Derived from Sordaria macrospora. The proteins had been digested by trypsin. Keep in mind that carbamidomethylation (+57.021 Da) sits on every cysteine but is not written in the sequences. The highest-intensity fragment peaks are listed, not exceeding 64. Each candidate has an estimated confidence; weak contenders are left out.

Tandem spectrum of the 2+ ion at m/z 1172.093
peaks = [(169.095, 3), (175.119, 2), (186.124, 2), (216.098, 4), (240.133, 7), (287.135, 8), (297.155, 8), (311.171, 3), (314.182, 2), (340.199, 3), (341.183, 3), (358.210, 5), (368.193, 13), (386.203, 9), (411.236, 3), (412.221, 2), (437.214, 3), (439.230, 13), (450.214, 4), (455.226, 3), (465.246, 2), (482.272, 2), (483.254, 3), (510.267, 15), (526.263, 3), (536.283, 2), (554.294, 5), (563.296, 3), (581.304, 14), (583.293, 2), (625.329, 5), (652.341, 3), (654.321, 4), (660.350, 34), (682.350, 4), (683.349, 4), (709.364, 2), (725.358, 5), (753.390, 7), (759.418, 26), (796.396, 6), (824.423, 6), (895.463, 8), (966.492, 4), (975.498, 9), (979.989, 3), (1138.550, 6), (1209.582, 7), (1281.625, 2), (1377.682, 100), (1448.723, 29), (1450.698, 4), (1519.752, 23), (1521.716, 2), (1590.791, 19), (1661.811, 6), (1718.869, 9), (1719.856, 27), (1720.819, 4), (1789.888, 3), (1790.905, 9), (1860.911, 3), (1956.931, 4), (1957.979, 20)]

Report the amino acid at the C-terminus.
Arginine, R.

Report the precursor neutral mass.
Computed: 2342.171 Da. Method: (m/z − 1.00728) × 2.

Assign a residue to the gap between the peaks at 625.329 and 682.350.
With a residue mass of 57.021, glycine (G) matches the gap of 57.021.

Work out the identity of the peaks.
175.119 → y1 +R
450.214 → y4 +SGM
563.296 → y5 +I
660.350 → y6 +P
759.418 → y7 +V
975.498 → y9 +TD
1138.550 → y10 +Y
1209.582 → y11 +A
1377.682 → y13 +PA
1448.723 → y14 +A
1519.752 → y15 +A
1590.791 → y16 +A
1661.811 → y17 +A
1718.869 → y18 +G
1789.888 → y19 +A
1860.911 → y20 +A
1957.979 → y21 +P
386.203 → b5
483.254 → b6 +P
554.294 → b7 +A
625.329 → b8 +A
682.350 → b9 +G
753.390 → b10 +A
824.423 → b11 +A
895.463 → b12 +A
966.492 → b13 +A
240.133 → b3-H2O
297.155 → b4-H2O
368.193 → b5-H2O
465.246 → b6-H2O
536.283 → b7-H2O
358.210 → a5
216.098 → internal-SGA
311.171 → internal-APAA
439.230 → internal-PAAGAA

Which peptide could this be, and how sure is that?
  AVSGAPAAGAAAAPAAYTDVPISGMR	0.99

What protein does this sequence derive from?
Acetyltransferase component of pyruvate dehydrogenase complex (SMACR_09047, A0A8S8ZK53), residues 213 to 238.

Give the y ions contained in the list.
y1, y4, y5, y6, y7, y9, y10, y11, y13, y14, y15, y16, y17, y18, y19, y20 and y21.

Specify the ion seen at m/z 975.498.
The peak at m/z 975.498 belongs to y9, i.e. the last 9 residues (TDVPISGMR), charge 1+.